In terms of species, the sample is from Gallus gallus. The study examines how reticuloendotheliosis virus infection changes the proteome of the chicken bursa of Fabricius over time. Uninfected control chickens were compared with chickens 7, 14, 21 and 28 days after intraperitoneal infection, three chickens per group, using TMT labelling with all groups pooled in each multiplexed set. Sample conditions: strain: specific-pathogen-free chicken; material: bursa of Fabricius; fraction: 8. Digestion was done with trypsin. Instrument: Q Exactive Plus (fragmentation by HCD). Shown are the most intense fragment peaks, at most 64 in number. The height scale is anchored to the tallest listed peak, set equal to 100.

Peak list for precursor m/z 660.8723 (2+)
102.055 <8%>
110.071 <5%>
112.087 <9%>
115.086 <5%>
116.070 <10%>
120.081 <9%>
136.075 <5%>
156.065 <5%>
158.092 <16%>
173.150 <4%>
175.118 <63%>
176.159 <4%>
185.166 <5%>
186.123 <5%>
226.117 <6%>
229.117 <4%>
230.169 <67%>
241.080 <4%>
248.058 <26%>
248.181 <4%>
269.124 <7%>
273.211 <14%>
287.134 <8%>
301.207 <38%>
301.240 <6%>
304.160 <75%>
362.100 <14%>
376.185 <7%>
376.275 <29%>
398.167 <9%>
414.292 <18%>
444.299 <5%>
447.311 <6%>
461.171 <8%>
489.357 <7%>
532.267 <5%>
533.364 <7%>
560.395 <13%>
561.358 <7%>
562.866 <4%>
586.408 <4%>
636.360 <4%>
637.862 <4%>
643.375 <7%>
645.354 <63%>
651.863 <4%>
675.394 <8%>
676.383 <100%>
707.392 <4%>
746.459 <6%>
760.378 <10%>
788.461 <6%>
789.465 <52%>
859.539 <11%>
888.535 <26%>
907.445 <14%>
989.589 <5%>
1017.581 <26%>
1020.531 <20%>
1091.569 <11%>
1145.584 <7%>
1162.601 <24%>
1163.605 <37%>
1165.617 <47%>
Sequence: [+229.1629]-ALFDLVEER
Confidence in the match: 99%
Chemical formula: C57[13C]4H98N13[15N]O18
Error: +0.9 ppm
Explained intensity: 64%
From protein: 5'-nucleotidase, cytosolic IB (NT5C1B, F1NV37)
Location: 58-66
Order taken from the database: none
Fragment assignments: 102.055 (imm E) | 112.087 (imm R-NH3) | 120.081 (imm F) | 158.092 (y(1)-NH3) | 175.118 (y(1)) | 229.117 (int DL) | 230.169 (cleaved tag) | 273.211 (a(1)) | 287.134 (y(2)-NH3) | 301.207 (b(1)) | 304.160 (y(2)) | 376.185 (int LFD) | 414.292 (b(2)) | 532.267 (y(4)) | 533.364 (a(3)) | 561.358 (b(3)) | 645.354 (y(5)) | 651.863 (precursor-H2O++) | 676.383 (b(4)) | 760.378 (y(6)) | 789.465 (b(5)) | 888.535 (b(6)) | 907.445 (y(7)) | 989.589 (a(7)) | 1017.581 (b(7)) | 1020.531 (y(8))